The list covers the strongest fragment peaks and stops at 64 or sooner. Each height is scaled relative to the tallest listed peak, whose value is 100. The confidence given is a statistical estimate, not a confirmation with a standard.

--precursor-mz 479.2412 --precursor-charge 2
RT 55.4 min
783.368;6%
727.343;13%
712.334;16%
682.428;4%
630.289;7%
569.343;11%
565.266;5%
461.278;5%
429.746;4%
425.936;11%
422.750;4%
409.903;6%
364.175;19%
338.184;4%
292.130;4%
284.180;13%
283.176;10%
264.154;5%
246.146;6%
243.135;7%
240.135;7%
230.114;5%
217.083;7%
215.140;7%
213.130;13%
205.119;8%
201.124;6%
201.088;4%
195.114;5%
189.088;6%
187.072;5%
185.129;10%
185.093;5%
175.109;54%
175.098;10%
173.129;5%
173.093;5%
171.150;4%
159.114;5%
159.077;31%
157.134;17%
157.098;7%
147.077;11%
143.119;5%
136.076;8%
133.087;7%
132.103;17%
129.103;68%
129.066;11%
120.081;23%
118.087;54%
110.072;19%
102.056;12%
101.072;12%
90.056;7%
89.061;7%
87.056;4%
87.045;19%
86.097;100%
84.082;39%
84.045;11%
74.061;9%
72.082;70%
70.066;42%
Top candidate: KEYSGFAGV, 99%
Chemical formula: C44H64N10O14; Precursor mass error: +7.8 ppm; Explained intensity: 34%; Protein match: Bcl-2-associated transcription factor 1 (BCLAF1, Q9NYF8); Position in protein: 784-792; Neutral mass: 956.468 Da; Order not shown by the fragments: K1-G5
Assignments:
72.082  immonium V
118.087  y1
175.109  y2
84.082  immonium K-NH3
120.081  immonium F
712.334  b6
102.056  immonium E
84.045  immonium E-H2O
136.076  immonium Y
240.135  b2-H2O
157.098  y2-H2O
246.146  y3
783.368  b7
565.266  b5
292.130  SGF internal

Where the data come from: Material from Homo sapiens was analysed. Conditions of this sample: strain: HAP1; material: cultured cells; extract: HLA class I immunopeptides (W6/32 immunoprecipitation). No protease was used to prepare these peptides. Instrument: Q Exactive HF, HCD.